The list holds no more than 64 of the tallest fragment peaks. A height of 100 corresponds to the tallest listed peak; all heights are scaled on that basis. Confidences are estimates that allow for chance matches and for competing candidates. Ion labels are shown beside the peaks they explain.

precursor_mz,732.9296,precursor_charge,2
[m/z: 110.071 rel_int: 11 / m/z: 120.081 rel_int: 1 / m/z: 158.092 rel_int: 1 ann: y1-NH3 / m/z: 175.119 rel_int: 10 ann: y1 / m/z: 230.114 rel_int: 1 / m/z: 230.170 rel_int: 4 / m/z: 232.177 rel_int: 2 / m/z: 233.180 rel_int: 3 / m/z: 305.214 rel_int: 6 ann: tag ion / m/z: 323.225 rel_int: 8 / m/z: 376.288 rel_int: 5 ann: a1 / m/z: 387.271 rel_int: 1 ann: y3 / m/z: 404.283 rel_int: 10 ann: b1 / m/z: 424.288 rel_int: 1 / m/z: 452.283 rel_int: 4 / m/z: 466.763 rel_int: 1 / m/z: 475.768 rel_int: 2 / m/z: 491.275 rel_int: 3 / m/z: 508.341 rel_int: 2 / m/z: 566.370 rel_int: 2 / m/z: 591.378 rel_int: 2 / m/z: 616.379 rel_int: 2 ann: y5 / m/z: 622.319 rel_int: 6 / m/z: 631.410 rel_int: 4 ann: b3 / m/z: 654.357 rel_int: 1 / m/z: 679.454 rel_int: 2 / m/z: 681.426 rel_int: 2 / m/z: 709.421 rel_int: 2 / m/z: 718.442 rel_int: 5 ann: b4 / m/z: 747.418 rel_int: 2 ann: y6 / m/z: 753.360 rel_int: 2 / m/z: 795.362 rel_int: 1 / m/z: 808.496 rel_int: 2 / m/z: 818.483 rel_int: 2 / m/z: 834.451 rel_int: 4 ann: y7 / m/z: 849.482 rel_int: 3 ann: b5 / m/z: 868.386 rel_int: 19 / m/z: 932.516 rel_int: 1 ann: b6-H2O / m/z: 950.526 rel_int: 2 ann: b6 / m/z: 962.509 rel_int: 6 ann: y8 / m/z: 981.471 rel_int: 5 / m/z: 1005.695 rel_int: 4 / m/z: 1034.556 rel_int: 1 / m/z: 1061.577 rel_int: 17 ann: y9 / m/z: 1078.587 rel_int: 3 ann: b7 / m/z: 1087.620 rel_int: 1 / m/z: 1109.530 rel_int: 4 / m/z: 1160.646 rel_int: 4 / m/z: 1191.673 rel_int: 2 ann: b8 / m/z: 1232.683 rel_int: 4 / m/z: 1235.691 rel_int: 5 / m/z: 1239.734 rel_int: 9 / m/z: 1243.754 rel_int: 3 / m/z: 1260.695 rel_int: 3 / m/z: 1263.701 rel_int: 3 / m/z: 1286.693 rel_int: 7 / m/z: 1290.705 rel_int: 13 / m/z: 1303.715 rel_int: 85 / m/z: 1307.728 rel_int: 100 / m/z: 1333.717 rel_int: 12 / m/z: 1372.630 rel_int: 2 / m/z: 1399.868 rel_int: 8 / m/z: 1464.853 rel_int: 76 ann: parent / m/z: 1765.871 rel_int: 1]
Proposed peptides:
1) [TMTpro]-VVQSMTQLVR (90%)
Modifications: a TMTpro tag on the N-terminus; Explained intensity: 31%; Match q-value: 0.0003; Protein match: (E3-independent) E2 ubiquitin-conjugating enzyme (Ube2o, A0A8I6A0W6); Location: 1108-1117; Precursor neutral mass: 1463.845 Da; Residues the ladder does not order: none

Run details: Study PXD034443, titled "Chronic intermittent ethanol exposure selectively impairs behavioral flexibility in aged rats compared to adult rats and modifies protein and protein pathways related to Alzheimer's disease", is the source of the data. In terms of species, the sample is from Rattus norvegicus. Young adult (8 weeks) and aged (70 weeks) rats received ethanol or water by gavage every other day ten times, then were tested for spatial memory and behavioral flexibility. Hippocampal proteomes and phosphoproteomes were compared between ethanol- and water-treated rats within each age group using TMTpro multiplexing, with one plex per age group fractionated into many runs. Proteolytic enzyme: trypsin. The peptides were measured on Q Exactive HF.